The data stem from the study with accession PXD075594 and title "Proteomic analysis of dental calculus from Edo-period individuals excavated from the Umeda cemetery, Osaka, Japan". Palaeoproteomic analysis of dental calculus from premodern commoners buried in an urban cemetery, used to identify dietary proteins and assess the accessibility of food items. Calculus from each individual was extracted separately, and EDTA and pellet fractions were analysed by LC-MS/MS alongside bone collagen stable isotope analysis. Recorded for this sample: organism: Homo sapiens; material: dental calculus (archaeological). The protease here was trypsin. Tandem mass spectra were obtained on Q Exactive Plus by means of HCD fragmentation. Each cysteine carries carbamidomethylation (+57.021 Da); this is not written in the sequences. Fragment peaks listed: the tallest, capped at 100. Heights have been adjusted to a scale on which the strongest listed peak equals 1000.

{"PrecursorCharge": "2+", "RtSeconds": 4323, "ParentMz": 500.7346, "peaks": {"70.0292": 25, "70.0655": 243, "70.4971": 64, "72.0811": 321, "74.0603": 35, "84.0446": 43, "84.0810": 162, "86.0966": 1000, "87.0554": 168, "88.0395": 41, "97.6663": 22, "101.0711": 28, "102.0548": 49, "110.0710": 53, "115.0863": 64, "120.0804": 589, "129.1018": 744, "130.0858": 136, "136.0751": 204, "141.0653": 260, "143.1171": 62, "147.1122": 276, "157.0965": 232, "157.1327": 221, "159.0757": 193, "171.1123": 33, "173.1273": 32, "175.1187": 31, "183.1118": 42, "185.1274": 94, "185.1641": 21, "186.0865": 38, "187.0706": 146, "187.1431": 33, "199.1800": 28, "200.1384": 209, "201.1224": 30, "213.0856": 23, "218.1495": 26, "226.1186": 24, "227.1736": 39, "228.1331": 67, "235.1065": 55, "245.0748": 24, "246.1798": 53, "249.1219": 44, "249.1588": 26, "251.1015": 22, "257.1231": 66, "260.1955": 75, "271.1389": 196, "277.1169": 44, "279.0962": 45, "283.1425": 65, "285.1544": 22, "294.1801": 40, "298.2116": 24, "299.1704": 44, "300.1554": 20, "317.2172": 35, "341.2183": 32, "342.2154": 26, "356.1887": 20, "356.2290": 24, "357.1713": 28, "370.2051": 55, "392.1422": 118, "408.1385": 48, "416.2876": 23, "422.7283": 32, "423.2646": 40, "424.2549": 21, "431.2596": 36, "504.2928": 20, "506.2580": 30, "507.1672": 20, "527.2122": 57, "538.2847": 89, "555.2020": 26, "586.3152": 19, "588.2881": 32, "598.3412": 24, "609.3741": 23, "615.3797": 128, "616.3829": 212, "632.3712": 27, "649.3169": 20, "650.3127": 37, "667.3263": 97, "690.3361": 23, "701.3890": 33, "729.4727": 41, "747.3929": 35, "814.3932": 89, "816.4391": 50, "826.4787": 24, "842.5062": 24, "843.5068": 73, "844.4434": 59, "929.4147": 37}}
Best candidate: ADFEDYIK, firm, 99%
PTMs: none
Calculated mass: 999.4549 Da
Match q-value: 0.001
Order not shown by the fragments: D5-Y6
Ion assignments:
86.0966 immonium L/I
129.1018 y(1)-H2O
120.0804 immonium F
147.1122 y(1)
136.0751 immonium Y
159.0757 a(2)
84.0810 immonium K-NH3
187.0706 b(2)
130.0858 y(1)-NH3
392.1422 int DFE
667.3263 y(5)
814.3932 y(6)
538.2847 y(4)
260.1955 y(2)
102.0548 immonium E
408.1385 int EDY
84.0446 immonium E-H2O
88.0395 immonium D
929.4147 y(7)
555.2020 int FEDY
507.1672 int DFED
649.3169 y(5)-H2O